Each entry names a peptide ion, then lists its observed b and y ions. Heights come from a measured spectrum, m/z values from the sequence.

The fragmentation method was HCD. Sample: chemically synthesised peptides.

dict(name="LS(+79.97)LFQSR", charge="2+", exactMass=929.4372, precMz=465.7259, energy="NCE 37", peaks={175.119: (330, "y1"), 262.151: (280, "y2"), 269.143: (80, "y4 2+"), 281.090: (40, "b2"), 390.210: (570, "y3"), 537.278: (1000, "y4"), 650.362: (350, "y5"), 817.360: (20, "y6")})

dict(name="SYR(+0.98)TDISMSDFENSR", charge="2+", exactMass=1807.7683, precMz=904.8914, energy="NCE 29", peaks={175.119: (10, "y1"), 251.103: (220, "b2"), 262.151: (30, "y2"), 376.194: (80, "y3"), 408.188: (130, "b3"), 505.237: (60, "y4"), 509.235: (30, "b4"), 624.262: (40, "b5"), 652.305: (170, "y5"), 767.332: (90, "y6"), 854.364: (290, "y7"), 985.404: (270, "y8"), 1072.436: (1000, "y9"), 1185.521: (260, "y10"), 1300.547: (290, "y11"), 1401.595: (510, "y12")})

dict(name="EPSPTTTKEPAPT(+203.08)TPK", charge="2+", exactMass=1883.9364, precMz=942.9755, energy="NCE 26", peaks={244.166: (230, "y2"), 345.213: (40, "y3"), 746.393: (90, "y5"), 786.412: (440, "y13 2+"), 829.928: (390, "y14 2+"), 842.425: (60, "b8"), 878.454: (1000, "y15 2+"), 914.483: (270, "y7"), 971.468: (190, "b9"), 1043.526: (90, "y8"), 1139.558: (80, "b11"), 1171.620: (60, "y9")})

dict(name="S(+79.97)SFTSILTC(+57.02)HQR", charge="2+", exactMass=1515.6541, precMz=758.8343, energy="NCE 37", peaks={175.119: (180, "y1"), 255.038: (50, "b2"), 303.178: (130, "y2"), 402.106: (120, "b3"), 407.703: (50, "y6 2+"), 440.236: (140, "y3"), 464.245: (20, "y7 2+"), 503.154: (20, "b4"), 507.761: (50, "y8 2+"), 558.285: (70, "y9 2+"), 600.267: (240, "y4"), 631.819: (20, "y10 2+"), 701.315: (710, "y5"), 814.399: (1000, "y6"), 927.483: (380, "y7"), 1014.515: (700, "y8"), 1115.563: (670, "y9"), 1262.631: (30, "y10")})

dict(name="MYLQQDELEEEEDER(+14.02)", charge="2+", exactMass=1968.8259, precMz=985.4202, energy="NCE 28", peaks={189.135: (130, "y1"), 295.111: (920, "b2"), 318.177: (410, "y2"), 408.195: (380, "b3"), 433.204: (140, "y3"), 536.254: (170, "b4"), 562.247: (150, "y4"), 664.312: (40, "b5"), 691.289: (280, "y5"), 779.339: (60, "b6"), 781.826: (130, "y12 2+"), 820.332: (480, "y6"), 838.368: (160, "y13 2+"), 908.382: (40, "b7"), 949.375: (710, "y7"), 1021.466: (60, "b8"), 1062.459: (540, "y8"), 1191.501: (380, "y9"), 1306.528: (1000, "y10"), 1434.587: (710, "y11"), 1562.645: (200, "y12"), 1675.729: (50, "y13")})

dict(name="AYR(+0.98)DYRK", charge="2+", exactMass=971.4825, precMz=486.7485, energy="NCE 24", peaks={147.113: (80, "y1"), 235.108: (500, "b2"), 303.214: (30, "y2"), 369.698: (420, "y5 2+"), 392.193: (70, "b3"), 451.230: (420, "y6 2+"), 466.277: (440, "y3"), 507.220: (60, "b4"), 581.304: (1000, "y4"), 738.389: (560, "y5"), 826.384: (90, "b6")})